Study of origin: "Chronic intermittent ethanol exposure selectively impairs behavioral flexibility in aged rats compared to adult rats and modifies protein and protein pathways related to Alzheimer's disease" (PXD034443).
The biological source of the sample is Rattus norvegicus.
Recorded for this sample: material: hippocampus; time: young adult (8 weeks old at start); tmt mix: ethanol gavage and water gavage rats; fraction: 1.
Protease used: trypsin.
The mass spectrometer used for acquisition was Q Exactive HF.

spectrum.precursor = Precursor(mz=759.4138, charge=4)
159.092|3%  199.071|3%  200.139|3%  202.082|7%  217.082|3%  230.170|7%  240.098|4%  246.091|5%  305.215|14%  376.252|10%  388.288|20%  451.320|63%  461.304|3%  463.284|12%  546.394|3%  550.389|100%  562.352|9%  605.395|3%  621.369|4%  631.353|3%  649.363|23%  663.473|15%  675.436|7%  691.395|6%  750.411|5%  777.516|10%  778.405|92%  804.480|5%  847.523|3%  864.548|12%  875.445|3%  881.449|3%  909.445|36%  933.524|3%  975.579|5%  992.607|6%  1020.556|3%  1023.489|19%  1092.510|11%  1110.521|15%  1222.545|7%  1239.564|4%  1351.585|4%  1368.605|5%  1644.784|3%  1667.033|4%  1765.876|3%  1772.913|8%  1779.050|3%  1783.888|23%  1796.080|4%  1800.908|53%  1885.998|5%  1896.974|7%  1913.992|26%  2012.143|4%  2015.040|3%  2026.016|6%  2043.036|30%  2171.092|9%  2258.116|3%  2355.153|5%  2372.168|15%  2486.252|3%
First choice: [TMTpro]-ASWEMNSEEK[TMTpro]LEQSNIVK[TMTpro] (0.99)
PTMs: a TMTpro tag on the N-terminus, a TMTpro tag on K10 and a TMTpro tag on K18
Monoisotopic mass: 3033.6263 Da
Bond coverage: 17 of 17
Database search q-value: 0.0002
Source protein: Peptidyl-prolyl cis-trans isomerase FKBP4 (Fkbp4, Q9QVC8)
Residues: 257-274
Taxon: Rattus norvegicus
Neutral mass: 3033.626 Da
Residues the ladder does not order: none
Assigned peaks: 451.320 y1 +K[TMTpro], 550.389 y2 +V, 663.473 y3 +I, 777.516 y4 +N, 864.548 y5 +S, 992.607 y6 +Q, 1667.033 y9 +K[TMTpro]LE, 1796.080 y10 +E, 2012.143 y12 +SE, 376.252 b1 +[TMTpro]-A, 463.284 b2 +S, 649.363 b3 +W, 778.405 b4 +E, 909.445 b5 +M, 1023.489 b6 +N, 1110.521 b7 +S, 1239.564 b8 +E, 1368.605 b9 +E, 1800.908 b10 +K[TMTpro], 1913.992 b11 +L, 2043.036 b12 +E, 2171.092 b13 +Q, 2258.116 b14 +S, 2372.168 b15 +N, 847.523 y5-NH3, 975.579 y6-NH3, 1779.050 y10-NH3, 631.353 b3-H2O, 1092.510 b7-H2O, 1222.545 b8-NH3, 1351.585 b9-NH3, 1783.888 b10-NH3, 1896.974 b11-NH3, 2026.016 b12-NH3, 2355.153 b15-NH3, 621.369 a3, 750.411 a4, 881.449 a5, 1772.913 a10, 1885.998 a11, 2015.040 a12, 199.071 internal-SE-H2O, 202.082 internal-NS, 217.082 internal-SE, 246.091 internal-MN, 546.394 internal-K[TMTpro]L, 562.352 internal-EK[TMTpro], 675.436 internal-EK[TMTpro]L, 691.395 internal-EEK[TMTpro], 804.480 internal-EEK[TMTpro]L, 159.092 immonium W, 305.215 whole tag